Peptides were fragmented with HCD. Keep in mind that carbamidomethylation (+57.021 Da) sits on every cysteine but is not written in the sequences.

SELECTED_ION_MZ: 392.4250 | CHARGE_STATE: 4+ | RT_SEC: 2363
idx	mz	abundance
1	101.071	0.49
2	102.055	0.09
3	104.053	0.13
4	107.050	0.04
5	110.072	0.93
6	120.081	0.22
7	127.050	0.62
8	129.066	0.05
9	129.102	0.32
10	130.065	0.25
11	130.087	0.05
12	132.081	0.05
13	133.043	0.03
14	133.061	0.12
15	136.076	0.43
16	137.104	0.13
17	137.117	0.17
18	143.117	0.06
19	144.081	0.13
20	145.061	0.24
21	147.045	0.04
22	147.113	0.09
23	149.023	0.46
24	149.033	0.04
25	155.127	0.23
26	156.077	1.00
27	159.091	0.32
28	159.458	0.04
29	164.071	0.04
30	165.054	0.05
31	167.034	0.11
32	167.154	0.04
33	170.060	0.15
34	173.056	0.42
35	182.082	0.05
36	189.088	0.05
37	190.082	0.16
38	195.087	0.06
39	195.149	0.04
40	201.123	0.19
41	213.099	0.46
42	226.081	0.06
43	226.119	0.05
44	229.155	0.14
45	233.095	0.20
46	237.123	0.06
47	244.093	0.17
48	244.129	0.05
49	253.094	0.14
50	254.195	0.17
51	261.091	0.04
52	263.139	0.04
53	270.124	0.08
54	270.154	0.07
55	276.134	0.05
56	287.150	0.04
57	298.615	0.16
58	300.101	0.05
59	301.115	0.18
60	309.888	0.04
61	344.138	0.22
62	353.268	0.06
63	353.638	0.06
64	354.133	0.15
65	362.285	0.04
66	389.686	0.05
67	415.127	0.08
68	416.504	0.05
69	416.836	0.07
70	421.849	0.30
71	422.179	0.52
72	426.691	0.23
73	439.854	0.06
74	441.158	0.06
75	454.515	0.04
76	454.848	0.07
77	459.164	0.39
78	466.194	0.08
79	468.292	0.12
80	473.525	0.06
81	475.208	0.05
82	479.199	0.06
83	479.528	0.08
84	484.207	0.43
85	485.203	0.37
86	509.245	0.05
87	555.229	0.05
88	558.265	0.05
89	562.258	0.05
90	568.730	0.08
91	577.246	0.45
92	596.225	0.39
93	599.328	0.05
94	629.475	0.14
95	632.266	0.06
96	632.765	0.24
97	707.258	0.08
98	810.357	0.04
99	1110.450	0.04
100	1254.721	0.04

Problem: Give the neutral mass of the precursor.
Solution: 1565.671 Da [(m/z − 1.00728) × 4].

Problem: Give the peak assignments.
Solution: immonium Q (101.071), immonium M (104.053), immonium H (110.072), a2 (143.117), internal GD-CO (145.061), y1 (156.077), immonium W (159.091), internal GD (173.056), y2-H2O (195.087), y2 (213.099), internal DQ (244.093), internal DK (244.129), internal HD (253.094), y5++ (298.615), internal GDQ (301.115), y3 (344.138), y6-H2O++ (353.638), y6-NH3++ (354.133), y7++ (426.691), y4-H2O (441.158), y4 (459.164), y11+++ (466.194), y8-H2O++ (475.208), y8++ (484.207), y12+++ (485.203), internal DKQH (509.245), internal QWDK (558.265), y9-NH3++ (568.730), y9++ (577.246), y5 (596.225), y10-H2O++ (632.266), y10-NH3++ (632.765), y6-NH3 (707.258)

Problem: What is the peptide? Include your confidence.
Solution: IGDQWDKQHDMGH, probability 0.99

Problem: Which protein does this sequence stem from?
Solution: Fibronectin (FN1, P02751), residues 480 to 492.

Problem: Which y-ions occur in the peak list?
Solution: y1, y2, y3, y4, y5, y7, y8, y9, y11 and y12.